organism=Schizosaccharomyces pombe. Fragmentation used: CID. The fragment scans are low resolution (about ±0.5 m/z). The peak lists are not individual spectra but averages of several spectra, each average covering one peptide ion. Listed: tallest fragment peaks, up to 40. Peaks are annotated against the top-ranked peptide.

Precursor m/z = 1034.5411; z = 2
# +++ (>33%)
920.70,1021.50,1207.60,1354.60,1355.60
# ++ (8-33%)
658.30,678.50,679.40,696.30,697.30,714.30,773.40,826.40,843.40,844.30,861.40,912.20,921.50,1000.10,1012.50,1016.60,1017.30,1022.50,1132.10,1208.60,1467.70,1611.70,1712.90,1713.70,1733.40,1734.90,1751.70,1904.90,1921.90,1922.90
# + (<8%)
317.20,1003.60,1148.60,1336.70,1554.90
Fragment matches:
317.20 y3 +GLK
658.30 y6 +DII
773.40 y7 +D
1021.50 y9 +TF
1207.60 y10 +W
1354.60 y11 +F
1467.70 y12 +I
1554.90 y13 +S
1611.70 y14 +G
1712.90 y15 +T
920.70 y16^2+ +Q
714.30 b7
861.40 b8 +F
1148.60 b10 +WT
1751.70 b15
1921.90 b17 +GL
1003.60 y9-H2O
1336.70 y11-H2O
696.30 b7-H2O
843.40 b8-H2O
844.30 b8-NH3
1904.90 b17-NH3
1022.50 y9 isotope
1208.60 y10 isotope
1355.60 y11 isotope
1922.90 b17 isotope
Proposed peptides:
#1 NIQTGSIFWTFDDIIGLK [high, 99%]
Modifications: none | Monoisotopic mass: 2067.0677 Da | Bonds covered: 13 of 17 | Taxon: Schizosaccharomyces pombe | Order taken from the database: N1-I2, D13-I15, G16-L17